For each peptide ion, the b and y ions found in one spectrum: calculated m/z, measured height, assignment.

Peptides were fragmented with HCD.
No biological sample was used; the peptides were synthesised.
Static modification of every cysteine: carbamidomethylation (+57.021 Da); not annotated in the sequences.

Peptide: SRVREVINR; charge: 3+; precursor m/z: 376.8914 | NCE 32
175.119;10000 y1, 244.140;1111 b2,
250.159;1296 b4(2+), 289.162;2407 y2,
314.680;1852 b5(2+), 343.209;370 b3,
393.733;555 y6(2+), 402.246;9629 y3,
420.756;741 b7(2+), 443.267;3889 y7(2+),
477.778;1852 b8(2+), 501.314;1852 y4,
630.357;1111 y5

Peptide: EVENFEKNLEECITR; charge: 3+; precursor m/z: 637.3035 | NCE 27
175.119;900 y1, 229.118;2300 b2,
275.144;500 y4(2+), 276.167;2300 y2,
339.666;200 y5(2+), 358.161;400 b3,
389.251;2100 y3, 460.729;200 y7(2+),
472.204;200 b4, 495.730;200 b8(2+),
549.281;5098 y4, 581.798;1600 y9(2+),
616.793;200 b10(2+), 619.272;300 b5,
646.319;2400 y10(2+), 678.324;10000 y5,
719.853;3101 y11(2+), 776.875;4800 y12(2+),
807.367;6802 y6, 841.396;8599 y13(2+),
876.410;500 b7, 890.930;300 y14(2+),
920.451;1300 y7, 990.453;800 b8,
1034.494;2300 y8, 1103.537;300 b9,
1162.589;500 y9, 1291.631;300 y10

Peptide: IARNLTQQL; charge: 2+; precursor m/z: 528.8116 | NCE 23
132.102;1500 y1, 185.128;600 b2,
260.160;4600 y2, 335.206;500 b6(2+),
341.230;1000 b3, 388.219;1000 y3,
399.235;1801 b7(2+), 436.751;600 y7(2+),
463.264;8999 b8(2+), 489.267;1000 y4,
568.357;3201 b5, 669.404;5000 b6,
797.463;10000 b7, 872.495;1000 y7,
925.521;2000 b8

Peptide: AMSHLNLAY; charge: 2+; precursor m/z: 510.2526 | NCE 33
182.081;10000 y1, 203.085;200 b2,
253.118;1899 y2, 327.655;400 b6(2+),
384.197;300 b7(2+), 409.214;100 y7(2+),
427.176;1500 b4, 540.260;2300 b5,
654.303;7700 b6, 767.387;6602 b7,
838.424;1801 b8

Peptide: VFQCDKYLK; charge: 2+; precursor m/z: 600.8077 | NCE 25
147.113;2600 y1, 247.144;3000 b2,
260.197;1000 y2, 375.203;1100 b3,
423.260;800 y3, 471.213;200 b7(2+),
477.739;4299 y7(2+), 535.233;200 b4,
551.273;10000 y8(2+), 551.355;1600 y4,
650.260;800 b5, 666.382;700 y5,
778.355;300 b6, 826.413;3301 y6,
941.419;1100 b7, 954.471;4800 y7,
1054.503;1899 b8, 1101.540;600 y8

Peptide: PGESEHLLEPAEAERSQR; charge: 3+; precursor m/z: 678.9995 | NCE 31
155.081;2500 b2, 175.119;2400 y1,
273.659;1000 y4(2+), 284.124;2600 b3,
319.132;200 b6(2+), 338.180;200 y5(2+),
371.156;1100 b4, 373.699;2200 y6(2+),
375.674;400 b7(2+), 390.210;400 y3,
432.217;300 b8(2+), 496.738;600 b9(2+),
500.199;1600 b5, 522.265;7300 y9(2+),
545.264;400 b10(2+), 546.311;200 y4,
586.786;3101 y10(2+), 637.258;2600 b6,
643.328;9800 y11(2+), 645.304;200 b12(2+),
699.870;8999 y12(2+), 746.390;300 y6,
750.342;2000 b7, 768.400;10000 y13(2+),
823.394;300 b15(2+), 832.921;2300 y14(2+),
863.426;1000 b8, 876.437;3701 y15(2+),
940.958;1801 y16(2+), 969.469;3701 y17(2+),
992.468;1600 b9, 1043.523;500 y9,
1289.601;200 b12

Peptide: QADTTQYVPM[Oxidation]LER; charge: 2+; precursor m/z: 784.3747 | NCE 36
175.119;3547 y1, 200.103;1936 b2,
304.162;806 y2, 315.130;1290 b3,
416.178;323 b4, 417.246;968 y3,
645.284;323 b6, 661.334;10000 y5,
760.402;3064 y6, 923.466;3872 y7,
1051.524;1290 y8, 1152.572;968 y9,
1253.620;323 y10, 1368.646;323 y11

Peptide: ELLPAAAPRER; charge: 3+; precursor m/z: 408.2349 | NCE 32
175.119;900 y1, 243.134;800 b2,
279.161;200 y4(2+), 314.680;300 y5(2+),
350.198;1100 y6(2+), 385.717;3000 y7(2+),
434.243;10000 y8(2+), 490.785;1300 y9(2+),
557.315;400 y4, 628.353;200 y5,
699.390;300 y6, 770.427;400 y7

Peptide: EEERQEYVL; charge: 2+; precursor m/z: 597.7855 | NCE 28
132.102;2400 y1, 231.170;2500 y2,
259.092;400 b2, 401.172;1100 b6(2+),
482.704;1300 b7(2+), 532.238;300 b8(2+),
544.236;300 b4, 672.295;500 b5,
801.337;6099 b6, 807.436;100 y6,
964.401;10000 b7, 1063.469;2900 b8

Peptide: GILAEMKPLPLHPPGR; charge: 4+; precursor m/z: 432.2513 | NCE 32
171.113;1300 b2, 175.119;300 y1,
213.627;1500 y4(2+), 282.156;1500 y5(2+),
284.197;300 b3, 329.193;1300 y3,
371.229;100 y10(3+), 387.224;3101 y7(2+),
414.910;200 y11(3+), 426.246;10000 y4,
443.767;200 y8(2+), 457.924;200 y12(3+),
481.603;1600 y13(3+), 492.293;2000 y9(2+),
519.297;1200 y14(3+), 556.340;1100 y10(2+),
563.305;1400 y5, 621.861;400 y11(2+),
676.389;400 y6, 686.382;600 y12(2+),
721.900;400 y13(2+), 773.442;2100 y7,
886.526;200 y8, 983.578;1500 y9

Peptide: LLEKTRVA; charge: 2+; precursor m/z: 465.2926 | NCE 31
189.123;200 y2, 227.175;1700 b2,
287.687;500 y5(2+), 345.224;2600 y3,
352.208;1000 y6(2+), 356.218;200 b3,
371.235;500 b6(2+), 408.751;3201 y7(2+),
420.769;300 b7(2+), 446.272;2100 y4,
574.367;3799 y5, 703.410;10000 y6,
816.494;2100 y7

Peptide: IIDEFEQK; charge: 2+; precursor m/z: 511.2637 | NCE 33
147.113;3501 y1, 227.175;1700 b2,
275.171;2300 y2, 342.202;400 b3,
404.214;1100 y3, 454.722;200 y7(2+),
551.282;2000 y4, 680.325;1899 y5,
795.352;10000 y6, 908.436;3301 y7

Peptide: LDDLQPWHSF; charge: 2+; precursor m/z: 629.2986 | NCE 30
229.118;3401 b2, 253.118;400 y2,
344.145;9800 b3, 390.177;4500 y3,
457.229;1500 b4, 576.257;800 y4,
585.288;700 b5, 673.309;10000 y5,
801.368;700 y6, 914.452;800 y7,
1029.479;1600 y8, 1144.506;1400 y9